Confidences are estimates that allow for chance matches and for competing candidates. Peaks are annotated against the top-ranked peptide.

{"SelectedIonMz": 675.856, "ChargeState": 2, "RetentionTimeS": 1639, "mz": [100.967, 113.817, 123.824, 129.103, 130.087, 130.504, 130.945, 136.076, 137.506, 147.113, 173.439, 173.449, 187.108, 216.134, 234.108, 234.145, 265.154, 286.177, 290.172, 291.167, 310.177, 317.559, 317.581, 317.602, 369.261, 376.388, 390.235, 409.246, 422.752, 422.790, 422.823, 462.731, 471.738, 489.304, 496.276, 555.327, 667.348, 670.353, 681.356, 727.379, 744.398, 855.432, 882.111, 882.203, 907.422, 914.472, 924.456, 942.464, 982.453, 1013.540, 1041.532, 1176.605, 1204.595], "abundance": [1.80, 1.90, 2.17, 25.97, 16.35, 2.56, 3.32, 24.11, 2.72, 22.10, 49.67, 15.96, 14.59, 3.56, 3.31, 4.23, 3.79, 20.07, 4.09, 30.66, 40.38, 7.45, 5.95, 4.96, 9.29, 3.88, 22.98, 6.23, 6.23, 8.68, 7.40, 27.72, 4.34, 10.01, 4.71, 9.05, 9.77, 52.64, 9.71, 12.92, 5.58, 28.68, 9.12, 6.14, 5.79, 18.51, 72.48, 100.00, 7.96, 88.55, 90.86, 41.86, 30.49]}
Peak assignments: {"y1-H2O": 129.103, "y1-NH3": 130.087, "imm. Y": 136.076, "y1": 147.113, "int SV": 187.108, "y2": 310.177, "b3": 369.261, "y3": 409.246, "b9-H2O^2+": 462.731, "b9^2+": 471.738, "y4": 496.276, "b5": 555.327, "parent-NH3^2+": 667.348, "b6": 670.353, "y6": 681.356, "b7": 727.379, "b8": 855.432, "y8-H2O": 907.422, "a9": 914.472, "b9-H2O": 924.456, "b9": 942.464, "y9": 982.453, "a10": 1013.540, "b10": 1041.532, "y11-H2O": 1176.605, "b11": 1204.595}
Potential peptides: {"RVIGEDGQSVYK": 0.99}
Modifications: none | Formula: C58H95N17O20 | Protein match: Serine/threonine-protein kinase TBK1 (TBK1, Q9UHD2) | Residues: 143-154 | Neutral mass: 1349.697 Da

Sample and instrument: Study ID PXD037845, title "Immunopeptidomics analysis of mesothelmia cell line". The sample derives from Homo sapiens. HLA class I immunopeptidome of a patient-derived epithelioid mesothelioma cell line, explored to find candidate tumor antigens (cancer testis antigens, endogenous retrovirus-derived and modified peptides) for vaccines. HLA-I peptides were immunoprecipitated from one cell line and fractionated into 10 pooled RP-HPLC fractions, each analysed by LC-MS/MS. Enzyme: none (no digestion step). Instrument of acquisition: Orbitrap Fusion.